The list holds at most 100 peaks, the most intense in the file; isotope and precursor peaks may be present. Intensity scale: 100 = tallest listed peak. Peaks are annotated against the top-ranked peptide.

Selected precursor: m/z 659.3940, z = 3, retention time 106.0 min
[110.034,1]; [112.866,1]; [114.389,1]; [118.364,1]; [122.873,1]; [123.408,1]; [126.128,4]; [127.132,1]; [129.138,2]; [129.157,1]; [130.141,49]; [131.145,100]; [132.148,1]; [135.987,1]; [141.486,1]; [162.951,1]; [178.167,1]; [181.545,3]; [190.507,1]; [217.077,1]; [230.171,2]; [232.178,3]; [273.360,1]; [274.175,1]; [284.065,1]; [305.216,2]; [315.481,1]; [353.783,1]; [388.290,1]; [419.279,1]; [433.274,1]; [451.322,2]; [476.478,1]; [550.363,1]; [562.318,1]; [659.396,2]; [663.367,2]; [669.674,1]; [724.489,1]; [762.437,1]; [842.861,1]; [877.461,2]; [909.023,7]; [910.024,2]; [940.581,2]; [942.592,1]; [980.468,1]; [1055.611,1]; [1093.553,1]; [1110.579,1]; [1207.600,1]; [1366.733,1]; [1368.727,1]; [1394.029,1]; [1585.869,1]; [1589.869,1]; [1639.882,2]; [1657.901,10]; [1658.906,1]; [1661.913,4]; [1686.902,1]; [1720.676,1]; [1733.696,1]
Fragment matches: 126.128 reporter ion; 127.132 reporter ion; 129.138 reporter ion; 130.141 reporter ion; 131.145 reporter ion; 132.148 reporter ion; 305.216 cleaved tag; 433.274 b1; 451.322 y1; 550.363 y4 2+; 562.318 b2; 659.396 p 3+; 663.367 b3; 762.437 b4; 877.461 b5; 980.468 b6; 1093.553 b7
Putative peptide: [+304.2071]-QETVDCLK[+304.2071]K[+304.2071]
Estimated probability: 99%
Modifications: a TMTpro tag on the N-terminus, a TMTpro tag on K8 and a TMTpro tag on K9
Molecular formula: C68[13C]21H153N15[15N]6O25S
Mass error: +0.4 ppm
Backbone bonds with an ion: 8 of 8
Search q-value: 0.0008

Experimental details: Source species: Mus musculus. Cortex synaptic (Triton-insoluble) fraction; urea/thiourea extraction, barocycler trypsin digestion, TMTpro 16plex labelling, high-pH reversed-phase fractionation with concatenation; nanoLC C18 on Orbitrap Eclipse with FAIMS (CV -45/-60/-75), HCD MS2. The sample: strain: Ts65Dn x B6C3F1 offspring; material: cerebral cortex synaptic fraction; extract: Triton-insoluble synaptic fraction. Protease used: trypsin.